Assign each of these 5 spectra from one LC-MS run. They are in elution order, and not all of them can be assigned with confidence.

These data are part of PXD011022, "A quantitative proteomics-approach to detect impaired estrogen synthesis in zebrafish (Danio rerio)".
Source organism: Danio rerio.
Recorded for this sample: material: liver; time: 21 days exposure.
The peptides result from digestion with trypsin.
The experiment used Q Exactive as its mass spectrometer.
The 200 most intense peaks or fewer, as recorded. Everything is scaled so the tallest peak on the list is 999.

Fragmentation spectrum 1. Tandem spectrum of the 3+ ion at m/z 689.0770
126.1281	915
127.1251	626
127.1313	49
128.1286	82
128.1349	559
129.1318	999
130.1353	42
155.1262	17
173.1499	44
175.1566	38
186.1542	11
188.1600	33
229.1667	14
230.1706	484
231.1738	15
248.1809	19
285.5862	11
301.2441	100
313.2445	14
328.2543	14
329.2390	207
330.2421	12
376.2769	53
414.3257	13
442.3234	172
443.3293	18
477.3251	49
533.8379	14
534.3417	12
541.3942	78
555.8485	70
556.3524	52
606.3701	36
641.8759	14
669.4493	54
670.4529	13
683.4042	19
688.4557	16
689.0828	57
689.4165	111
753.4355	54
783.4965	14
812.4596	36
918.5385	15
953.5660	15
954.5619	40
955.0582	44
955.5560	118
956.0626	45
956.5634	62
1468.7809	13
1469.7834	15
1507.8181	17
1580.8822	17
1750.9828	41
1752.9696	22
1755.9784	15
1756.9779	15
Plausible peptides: {"[TMT6plex]-VIVQNGDK[TMT6plex]FETK[TMT6plex]": "confident"}
Mods: a TMT 6/10/11-plex tag on the N-terminus, a TMT 6/10/11-plex tag on K8 and a TMT 6/10/11-plex tag on K12 | Elemental formula: C85[13C]12H160N19[15N]3O26 | Error: -4.6 ppm | Explained intensity: 90% | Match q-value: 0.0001 | Protein match: Cellular retinol-binding protein type II (rbp2a, Q8UVG6) | Location: 42-53
Fragment assignments:
126.1281	reporter
127.1251	reporter
127.1313	reporter
128.1286	reporter
128.1349	reporter
129.1318	reporter
130.1353	reporter
230.1706	whole tag
231.1738	whole tag 13C
301.2441	a1
329.2390	b1
330.2421	b1 13C
376.2769	y1
414.3257	a2
442.3234	b2
443.3293	b2 13C
477.3251	y2
541.3942	b3
555.8485	y5++
556.3524	y5++ 13C
606.3701	y3
641.8759	y7++
669.4493	b4
670.4529	b4 13C
683.4042	prec-NH3+++
689.0828	prec+++
689.4165	prec+++ 13C
753.4355	y4
783.4965	b5
812.4596	y10++
955.5560	b7
956.5634	b7 13C
1507.8181	y9-NH3

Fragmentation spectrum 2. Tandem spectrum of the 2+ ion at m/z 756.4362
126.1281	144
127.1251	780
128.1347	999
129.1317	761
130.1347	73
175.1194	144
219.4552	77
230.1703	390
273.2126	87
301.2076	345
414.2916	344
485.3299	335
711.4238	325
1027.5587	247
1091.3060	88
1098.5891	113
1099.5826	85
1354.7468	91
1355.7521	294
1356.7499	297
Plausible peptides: {"[TMT6plex]-ALAPELAQSNIR": "fairly confident"}
Mods: a TMT 6/10/11-plex tag on the N-terminus | Elemental formula: C63[13C]4H115N18[15N]O20 | Error: -6.1 ppm | Explained intensity: 85% | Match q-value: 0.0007 | Protein match: Dehydrogenase/reductase (SDR family) member 4 (dhrs4, F1Q8N0) | Location: 193-204
Fragment assignments:
126.1281	reporter
127.1251	reporter
128.1347	reporter
129.1317	reporter
130.1347	reporter
175.1194	y1
230.1703	whole tag
273.2126	a1
301.2076	b1
414.2916	b2
485.3299	b3
711.4238	b5
1027.5587	y9
1098.5891	y10

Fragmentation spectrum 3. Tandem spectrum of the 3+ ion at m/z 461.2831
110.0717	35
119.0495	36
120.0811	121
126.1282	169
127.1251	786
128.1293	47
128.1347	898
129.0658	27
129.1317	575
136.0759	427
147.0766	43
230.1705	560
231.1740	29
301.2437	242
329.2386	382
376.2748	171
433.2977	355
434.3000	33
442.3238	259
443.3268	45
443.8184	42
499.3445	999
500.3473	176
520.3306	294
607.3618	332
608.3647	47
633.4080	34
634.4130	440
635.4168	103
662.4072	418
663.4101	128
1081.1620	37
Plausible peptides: {"[TMT6plex]-VLGYISSGK[TMT6plex]": "confident"}
Mods: a TMT 6/10/11-plex tag on the N-terminus and a TMT 6/10/11-plex tag on K9 | Elemental formula: C58[13C]8H110N12[15N]2O17 | Error: -7.8 ppm | Explained intensity: 95% | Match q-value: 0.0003
Fragment assignments:
126.1282	reporter
127.1251	reporter
128.1293	reporter
128.1347	reporter
129.1317	reporter
136.0759	imm Y
230.1705	whole tag
231.1740	whole tag 13C
301.2437	a1
329.2386	b1
376.2748	y1
433.2977	y2
434.3000	y2 13C
442.3238	b2
443.3268	b2 13C
499.3445	b3
500.3473	b3 13C
520.3306	y3
607.3618	y4
608.3647	y4 13C
634.4130	a4
635.4168	a4 13C
662.4072	b4
663.4101	b4 13C

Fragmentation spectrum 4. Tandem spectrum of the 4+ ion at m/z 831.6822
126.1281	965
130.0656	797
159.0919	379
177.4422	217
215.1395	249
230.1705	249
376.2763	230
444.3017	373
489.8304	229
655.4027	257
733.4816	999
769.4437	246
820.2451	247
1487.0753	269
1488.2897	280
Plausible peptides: {"[TMT6plex]-LTPNNWTLDQC[Carbamidomethyl]IQTGVDNPGHPFIK[TMT6plex]": "tentative"}
Fragment assignments:
126.1281	reporter
159.0919	imm W
215.1395	internal TL
230.1705	whole tag
376.2763	y1
444.3017	b2
655.4027	b4
733.4816	y4
769.4437	b5

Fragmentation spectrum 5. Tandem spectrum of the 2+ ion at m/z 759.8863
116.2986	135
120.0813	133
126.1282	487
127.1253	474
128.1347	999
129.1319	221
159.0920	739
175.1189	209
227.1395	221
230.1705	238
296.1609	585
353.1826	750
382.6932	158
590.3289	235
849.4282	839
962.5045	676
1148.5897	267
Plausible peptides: {"[Acetyl]-ALSGWIC[Carbamidomethyl]VVTGASR": "fairly confident"}
Mods: acetylation on the N-terminus and carbamidomethylation on C7 | Elemental formula: C66H107N19O20S | Error: -5.3 ppm | Explained intensity: 91% | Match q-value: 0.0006 | Protein match: Dehydrogenase/reductase (SDR family) member 1 (dhrs1, Q6GQN9) | Location: 2-15
Fragment assignments:
126.1282	reporter
127.1253	reporter
128.1347	reporter
129.1319	reporter
159.0920	imm W
175.1189	y1
227.1395	b2
296.1609	b3-H2O
353.1826	b4-H2O
590.3289	y6
849.4282	y8
962.5045	y9
1148.5897	y10